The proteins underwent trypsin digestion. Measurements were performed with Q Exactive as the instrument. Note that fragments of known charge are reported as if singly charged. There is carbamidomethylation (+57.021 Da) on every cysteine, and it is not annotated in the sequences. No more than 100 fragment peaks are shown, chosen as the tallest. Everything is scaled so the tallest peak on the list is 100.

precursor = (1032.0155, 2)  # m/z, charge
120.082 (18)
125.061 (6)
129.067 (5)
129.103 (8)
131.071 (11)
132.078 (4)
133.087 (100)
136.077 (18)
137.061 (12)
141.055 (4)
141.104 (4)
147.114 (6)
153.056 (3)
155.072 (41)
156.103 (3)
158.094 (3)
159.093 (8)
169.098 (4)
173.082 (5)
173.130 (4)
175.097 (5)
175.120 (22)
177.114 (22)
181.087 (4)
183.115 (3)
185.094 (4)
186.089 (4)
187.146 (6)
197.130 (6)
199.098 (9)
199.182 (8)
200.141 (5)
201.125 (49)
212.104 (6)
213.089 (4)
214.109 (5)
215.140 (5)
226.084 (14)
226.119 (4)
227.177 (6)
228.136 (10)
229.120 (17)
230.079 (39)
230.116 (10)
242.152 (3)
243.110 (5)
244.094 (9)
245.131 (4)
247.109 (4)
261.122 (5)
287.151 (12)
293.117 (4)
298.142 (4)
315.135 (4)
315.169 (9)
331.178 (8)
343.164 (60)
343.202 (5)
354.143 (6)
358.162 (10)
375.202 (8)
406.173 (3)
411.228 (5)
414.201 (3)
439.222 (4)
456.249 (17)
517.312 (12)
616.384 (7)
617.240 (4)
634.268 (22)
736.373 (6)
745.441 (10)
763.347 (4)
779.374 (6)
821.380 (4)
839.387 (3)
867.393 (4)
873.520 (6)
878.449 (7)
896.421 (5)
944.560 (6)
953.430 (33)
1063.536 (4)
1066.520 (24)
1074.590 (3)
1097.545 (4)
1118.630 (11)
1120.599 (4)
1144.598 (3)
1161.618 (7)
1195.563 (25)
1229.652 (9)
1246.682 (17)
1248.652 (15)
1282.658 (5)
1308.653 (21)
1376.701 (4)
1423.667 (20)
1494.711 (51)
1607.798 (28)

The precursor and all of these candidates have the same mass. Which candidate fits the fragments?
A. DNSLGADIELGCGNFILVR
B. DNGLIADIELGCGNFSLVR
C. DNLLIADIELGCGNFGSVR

Best fit: C
b and y ions that find a matching peak: 2 for A, 2 for B and 13 for C.

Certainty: 0.99
Assignments: immonium F (120.082); y1-NH3 (158.094); y1 (175.120); b2 (230.079); a3 (315.169); b3 (343.164); internal-DIE (358.162); internal-NFGS (406.173); b4-NH3 (439.222); b4 (456.249); y7 (736.373); y8 (896.421); y9 (953.430); y10 (1066.520); y11 (1195.563); y12 (1308.653); y13 (1423.667); y14 (1494.711); y15 (1607.798)